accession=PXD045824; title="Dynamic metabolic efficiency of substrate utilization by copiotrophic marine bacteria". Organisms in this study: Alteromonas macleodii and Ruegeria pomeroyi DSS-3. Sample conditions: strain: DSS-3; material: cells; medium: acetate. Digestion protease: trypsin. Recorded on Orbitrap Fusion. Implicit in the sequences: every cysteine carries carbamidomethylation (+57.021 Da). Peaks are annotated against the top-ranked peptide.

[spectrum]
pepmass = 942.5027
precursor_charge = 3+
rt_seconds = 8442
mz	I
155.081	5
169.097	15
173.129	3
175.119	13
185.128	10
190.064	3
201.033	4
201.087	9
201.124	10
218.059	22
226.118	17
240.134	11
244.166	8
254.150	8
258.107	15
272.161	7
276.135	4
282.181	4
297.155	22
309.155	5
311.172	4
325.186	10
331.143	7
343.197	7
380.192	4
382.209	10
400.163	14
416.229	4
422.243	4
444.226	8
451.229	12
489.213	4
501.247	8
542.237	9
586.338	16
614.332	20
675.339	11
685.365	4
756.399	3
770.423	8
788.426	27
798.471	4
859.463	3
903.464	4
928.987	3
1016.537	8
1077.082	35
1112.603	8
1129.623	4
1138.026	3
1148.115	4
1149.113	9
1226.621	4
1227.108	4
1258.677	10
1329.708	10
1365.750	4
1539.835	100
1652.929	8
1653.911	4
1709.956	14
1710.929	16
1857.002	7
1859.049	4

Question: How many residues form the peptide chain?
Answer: Number of residues: 28.

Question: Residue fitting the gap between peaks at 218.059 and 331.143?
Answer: That is a gap of 113.084, so it matches leucine or isoleucine (L/I) (residue mass 113.084).

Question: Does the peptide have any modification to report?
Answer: No, nothing to report.

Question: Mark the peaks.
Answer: 155.081 (internal PG) | 169.097 (internal AP) | 173.129 (internal IS-CO) | 175.119 (y1) | 185.128 (internal IA) | 190.064 (a2) | 201.087 (internal AE) | 201.124 (internal IS) | 218.059 (b2) | 226.118 (internal APG) | 240.134 (internal AAP) | 254.150 (internal SIA-H2O) | 258.107 (internal GAE) | 272.161 (internal SIA) | 276.135 (internal AFG) | 282.181 (internal PLA) | 297.155 (internal AAPG) | 331.143 (b3) | 343.197 (internal SIAA) | 400.163 (b4-H2O) | 444.226 (internal PGAAF) | 501.247 (internal PGAAFG) | 675.339 (y6) | 770.423 (y14++) | 788.426 (y7) | 903.464 (y8) | 1016.537 (y9) | 1077.082 (y21++) | 1112.603 (y22++) | 1129.623 (y10) | 1148.115 (y23++) | 1258.677 (y11) | 1329.708 (y12) | 1539.835 (y14) | 1652.929 (y15) | 1709.956 (y16) | 1857.002 (y17)

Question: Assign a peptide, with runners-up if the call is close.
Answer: GCISIAAPGAAFGLPLAEIIDIGAEKDR
Match probability: 99%

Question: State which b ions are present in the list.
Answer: b2 and b3.

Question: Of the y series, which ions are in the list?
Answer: y1, y6, y7, y8, y9, y10, y11, y12, y14, y15, y16, y17, y21, y22 and y23.

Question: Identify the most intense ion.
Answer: m/z 1539.835 represents y14, namely the last 14 residues (PLAEIIDIGAEKDR), charge 1+.